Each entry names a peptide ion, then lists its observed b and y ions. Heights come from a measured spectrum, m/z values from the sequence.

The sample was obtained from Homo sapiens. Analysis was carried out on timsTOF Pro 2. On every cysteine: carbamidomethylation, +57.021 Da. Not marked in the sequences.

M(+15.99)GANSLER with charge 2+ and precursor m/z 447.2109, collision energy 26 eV
BEGIN PEAKS
276.1013 = 23.2 <b3+>
304.1616 = 51.5 <y2+>
417.2456 = 90.6 <y3+>
477.1762 = 27.5 <b5+>
504.2776 = 59.4 <y4+>
590.2603 = 31.2 <b6+>
618.3206 = 100.0 <y5+>
689.3577 = 61.6 <y6+>
746.3792 = 76.1 <y7+>
END PEAKS

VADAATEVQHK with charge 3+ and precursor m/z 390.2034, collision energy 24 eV
BEGIN PEAKS
286.1397 = 55.0 <b3+>
371.1981 = 83.5 <y6++>
406.7167 = 49.5 <y7++>
412.2303 = 43.1 <y3+>
442.2352 = 67.0 <y8++>
499.7487 = 49.5 <y9++>
511.2987 = 61.5 <y4+>
511.7487 = 74.3 <b10++>
535.2673 = 74.3 <y10++>
640.3413 = 43.1 <y5+>
741.3890 = 100.0 <y6+>
812.4261 = 63.3 <y7+>
883.4632 = 33.0 <y8+>
998.4902 = 20.2 <y9+>
END PEAKS

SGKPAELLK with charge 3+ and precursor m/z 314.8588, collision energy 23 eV
BEGIN PEAKS
221.1264 = 57.7 <b5++>
260.1969 = 70.6 <y2+>
273.1557 = 58.8 <b3+>
287.1840 = 76.5 <y5++>
335.7103 = 78.8 <y6++>
370.2085 = 68.2 <b4+>
373.2809 = 83.5 <y3+>
441.2456 = 58.8 <b5+>
502.3235 = 77.6 <y4+>
570.2882 = 25.9 <b6+>
573.3607 = 28.2 <y5+>
670.4134 = 100.0 <y6+>
END PEAKS

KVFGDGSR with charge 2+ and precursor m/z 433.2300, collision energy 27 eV
BEGIN PEAKS
228.1707 = 2.0 <b2+>
262.1510 = 2.9 <y2+>
319.1725 = 17.0 <y3+>
375.2391 = 1.5 <b3+>
434.1994 = 5.4 <y4+>
491.2209 = 27.0 <y5+>
547.2875 = 2.0 <b5+>
638.2892 = 100.0 <y6+>
691.3409 = 2.6 <b7+>
737.3577 = 44.5 <y7+>
END PEAKS

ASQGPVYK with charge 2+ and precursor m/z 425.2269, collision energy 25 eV
BEGIN PEAKS
287.1350 = 5.3 <b3+>
310.1761 = 32.2 <y2+>
344.1565 = 5.7 <b4+>
409.2445 = 6.6 <y3+>
506.2973 = 6.2 <y4+>
563.3188 = 100.0 <y5+>
691.3774 = 37.0 <y6+>
778.4094 = 24.5 <y7+>
END PEAKS

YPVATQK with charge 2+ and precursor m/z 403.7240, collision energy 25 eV
BEGIN PEAKS
261.1234 = 12.7 <b2+>
275.1714 = 33.8 <y2+>
376.2191 = 48.5 <y3+>
431.2289 = 10.9 <b4+>
447.2562 = 32.0 <y4+>
546.3246 = 58.6 <y5+>
643.3774 = 100.0 <y6+>
END PEAKS

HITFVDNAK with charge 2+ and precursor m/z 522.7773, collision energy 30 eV
BEGIN PEAKS
218.1499 = 12.2 <y2+>
251.1503 = 31.0 <b2+>
332.1928 = 27.1 <y3+>
352.1979 = 15.2 <b3+>
447.2198 = 26.0 <y4+>
499.2664 = 23.5 <b4+>
546.2882 = 16.6 <y5+>
598.3348 = 21.6 <b5+>
693.3566 = 7.2 <y6+>
713.3617 = 23.0 <b6+>
794.4043 = 100.0 <y7+>
827.4046 = 12.2 <b7+>
898.4418 = 10.0 <b8+>
907.4883 = 25.2 <y8+>
END PEAKS